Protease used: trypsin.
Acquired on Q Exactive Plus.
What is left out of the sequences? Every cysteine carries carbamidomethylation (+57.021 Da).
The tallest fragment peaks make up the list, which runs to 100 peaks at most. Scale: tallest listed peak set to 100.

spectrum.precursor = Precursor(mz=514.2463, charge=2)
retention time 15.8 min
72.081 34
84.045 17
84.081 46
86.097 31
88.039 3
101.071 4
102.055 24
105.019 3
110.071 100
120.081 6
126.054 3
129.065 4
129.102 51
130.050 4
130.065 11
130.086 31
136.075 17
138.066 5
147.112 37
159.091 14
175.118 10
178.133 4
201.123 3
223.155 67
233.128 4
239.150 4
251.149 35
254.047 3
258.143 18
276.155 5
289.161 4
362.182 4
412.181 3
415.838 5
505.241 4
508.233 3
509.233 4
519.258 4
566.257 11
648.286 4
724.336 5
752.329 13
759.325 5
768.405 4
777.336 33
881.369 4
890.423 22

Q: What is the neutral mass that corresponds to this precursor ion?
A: Evaluating 2 × (m/z − 1.00728) gives 1026.478 Da.

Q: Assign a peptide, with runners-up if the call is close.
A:
* HIEEGWEK [99%]

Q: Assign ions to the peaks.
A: 84.045 (immonium E-H2O) | 84.081 (immonium K-NH3) | 86.097 (immonium L/I) | 102.055 (immonium E) | 110.071 (immonium H) | 129.102 (y1-H2O) | 130.086 (y1-NH3) | 147.112 (y1) | 159.091 (immonium W) | 223.155 (a2) | 251.149 (b2) | 258.143 (y2-H2O) | 276.155 (y2) | 362.182 (b3-H2O) | 505.241 (precursor-H2O(2+)) | 509.233 (b4) | 519.258 (y4) | 566.257 (b5) | 648.286 (y5) | 724.336 (a6) | 752.329 (b6) | 759.325 (y6-H2O) | 777.336 (y6) | 881.369 (b7) | 890.423 (y7)

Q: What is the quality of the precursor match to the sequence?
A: The calculated m/z comes out at 514.2458, for an error of +1.0 ppm.

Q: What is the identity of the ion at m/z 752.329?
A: The signal at m/z 752.329 corresponds to b6, namely the first 6 residues (HIEEGW), charge 1+.

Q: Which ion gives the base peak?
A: m/z 110.071 = immonium H; the immonium ion of histidine.

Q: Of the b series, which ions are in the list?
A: b2, b4, b5, b6 and b7.